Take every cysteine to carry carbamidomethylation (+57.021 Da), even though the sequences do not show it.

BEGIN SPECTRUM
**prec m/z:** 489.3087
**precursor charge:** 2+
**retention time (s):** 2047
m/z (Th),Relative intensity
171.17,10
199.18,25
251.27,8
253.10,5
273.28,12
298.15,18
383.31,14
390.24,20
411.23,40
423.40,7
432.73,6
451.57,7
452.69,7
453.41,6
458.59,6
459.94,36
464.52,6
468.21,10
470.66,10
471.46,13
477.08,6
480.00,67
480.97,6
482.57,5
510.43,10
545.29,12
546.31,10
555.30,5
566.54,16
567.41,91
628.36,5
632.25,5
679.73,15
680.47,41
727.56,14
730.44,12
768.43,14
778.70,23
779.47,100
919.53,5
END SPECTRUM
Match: VVVLGSGGVGK(+6.02) (0.99)
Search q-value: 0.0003
Precursor neutral mass: 976.603 Da
Order not shown by the fragments: G7-V9, G10-K11
Fragment ions:
171.17,a2
199.18,b2
298.15,b3
383.31,a4
390.24,y9 2+
411.23,b4
423.40,y5
468.21,b5
480.00,prec-H2O 2+
510.43,y6
555.30,b6
567.41,y7
680.47,y8
768.43,b9
779.47,y9

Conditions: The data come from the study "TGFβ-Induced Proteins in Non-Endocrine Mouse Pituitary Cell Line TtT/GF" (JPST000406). The sample was obtained from Mus musculus. Recorded for this sample: strain: TtT/GF; material: cultured cells; silac mix: vehicle (light) and SB431542 TGFβ receptor I inhibitor (heavy); fraction: fraction 23. The protein sample was treated with trypsin for digestion. Instrument = LTQ Orbitrap. Fragment m/z values are accurate only to about 0.5.